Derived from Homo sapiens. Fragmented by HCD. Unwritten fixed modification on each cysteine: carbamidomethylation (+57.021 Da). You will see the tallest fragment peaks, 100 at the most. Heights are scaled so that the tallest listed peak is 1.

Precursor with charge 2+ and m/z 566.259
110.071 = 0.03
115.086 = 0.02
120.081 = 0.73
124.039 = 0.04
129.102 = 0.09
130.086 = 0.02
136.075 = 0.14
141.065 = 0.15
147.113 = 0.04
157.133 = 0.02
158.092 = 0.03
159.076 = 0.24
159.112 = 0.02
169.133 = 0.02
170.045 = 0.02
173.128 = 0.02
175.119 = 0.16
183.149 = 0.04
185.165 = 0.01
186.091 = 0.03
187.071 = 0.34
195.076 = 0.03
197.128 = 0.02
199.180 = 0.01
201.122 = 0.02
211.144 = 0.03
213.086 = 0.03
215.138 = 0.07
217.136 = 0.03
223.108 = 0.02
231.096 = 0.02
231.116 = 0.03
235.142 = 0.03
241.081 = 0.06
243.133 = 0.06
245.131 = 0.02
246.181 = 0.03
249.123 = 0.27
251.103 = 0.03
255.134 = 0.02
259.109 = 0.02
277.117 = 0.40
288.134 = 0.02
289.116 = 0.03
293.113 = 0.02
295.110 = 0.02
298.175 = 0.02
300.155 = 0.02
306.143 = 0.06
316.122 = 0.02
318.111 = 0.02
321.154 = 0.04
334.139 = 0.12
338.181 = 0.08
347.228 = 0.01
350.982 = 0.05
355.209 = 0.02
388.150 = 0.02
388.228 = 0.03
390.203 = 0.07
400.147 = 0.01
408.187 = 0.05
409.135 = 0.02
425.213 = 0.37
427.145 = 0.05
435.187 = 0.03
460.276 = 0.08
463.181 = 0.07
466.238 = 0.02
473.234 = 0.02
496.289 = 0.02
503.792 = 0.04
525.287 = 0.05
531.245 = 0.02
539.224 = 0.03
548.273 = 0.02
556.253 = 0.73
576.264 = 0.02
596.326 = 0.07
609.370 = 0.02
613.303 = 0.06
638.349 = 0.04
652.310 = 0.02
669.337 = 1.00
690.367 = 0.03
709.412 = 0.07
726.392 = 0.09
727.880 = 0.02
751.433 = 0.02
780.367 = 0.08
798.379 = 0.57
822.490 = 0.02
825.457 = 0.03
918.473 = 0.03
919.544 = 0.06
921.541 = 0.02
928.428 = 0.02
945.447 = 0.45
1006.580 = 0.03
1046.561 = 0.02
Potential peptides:
1. GEFELMSYR	0.99
Modifications: none | Theoretical neutral mass: 1130.5066 Da | Bonds covered: 7 of 8 | Observed mass: 1130.503 Da | Residues whose order the peaks leave open: G1-E2
Assignments:
  120.081 imm. F
  136.075 imm. Y
  158.092 y1-NH3+
  159.076 a2+
  175.119 y1+
  187.071 b2+
  215.138 EL-CO internal
  217.136 LM-CO internal
  223.108 SY-CO internal
  243.133 EL internal
  245.131 LM internal
  249.123 EF-CO internal
  251.103 SY internal
  259.109 EF-H2O internal
  277.117 EF internal
  306.143 a3+
  321.154 y2-NH3+
  334.139 b3+
  338.181 y2+
  390.203 FEL internal
  408.187 y3-NH3+
  425.213 y3+
  435.187 a4+
  463.181 b4+
  539.224 y4-NH3+
  548.273 a5+
  556.253 y4+
  576.264 b5+
  652.310 y5-NH3+
  669.337 y5+
  780.367 y6-H2O+
  798.379 y6+
  928.428 y7-NH3+
  945.447 y7+
Probable second peptide in the scan: EEEGMLSPILAHGGVR/3 at m/z 565.62, with y4+ 388.228, y5+ 525.287, y6+ 596.326, y7+ 709.412, y8+ 822.490, y9+ 919.544, y10+ 1006.580